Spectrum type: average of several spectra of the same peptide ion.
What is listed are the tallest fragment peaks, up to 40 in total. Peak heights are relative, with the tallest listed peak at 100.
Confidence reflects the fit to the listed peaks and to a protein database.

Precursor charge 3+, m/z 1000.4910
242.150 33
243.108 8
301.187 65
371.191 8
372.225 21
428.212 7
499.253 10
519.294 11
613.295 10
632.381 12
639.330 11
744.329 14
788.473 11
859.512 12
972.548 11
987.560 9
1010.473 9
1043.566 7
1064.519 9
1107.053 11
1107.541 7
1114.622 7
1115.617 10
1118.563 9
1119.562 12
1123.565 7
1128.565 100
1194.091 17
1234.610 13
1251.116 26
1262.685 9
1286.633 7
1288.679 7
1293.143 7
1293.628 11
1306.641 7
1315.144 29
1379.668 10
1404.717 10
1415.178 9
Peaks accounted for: 301.187 [y3 +PGK], 372.225 [y4 +A], 519.294 [y5 +F], 632.381 [y6 +L], 788.473 [y8 +GV], 859.512 [y9 +A], 987.560 [y10 +Q], 1115.617 [y11 +Q], 1262.685 [y12 +F], 1128.565 [y21^2+], 1194.091 [y22^2+ +M], 1251.116 [y23^2+ +N], 1286.633 [y24^2+ +A], 1315.144 [y25^2+ +G], 1379.668 [y26^2+ +E], 1415.178 [y27^2+ +A], 242.150 [b3 +AVA], 371.191 [b4 +E], 428.212 [b5 +G], 499.253 [b6 +A], 613.295 [b7 +N], 744.329 [b8 +M], 1119.562 [y21-H2O^2+], 1306.641 [y25-NH3^2+], 243.108 [int GAN]
Match: AVAEGANMPTTIEATELFQQAGVLFAPGK with a potassium ion in place of a proton (+37.956 Da) (unlocalised)
Est. probability: 0.99
Taxon: Escherichia coli

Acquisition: Taxonomy: Escherichia coli. Fragmented using HCD.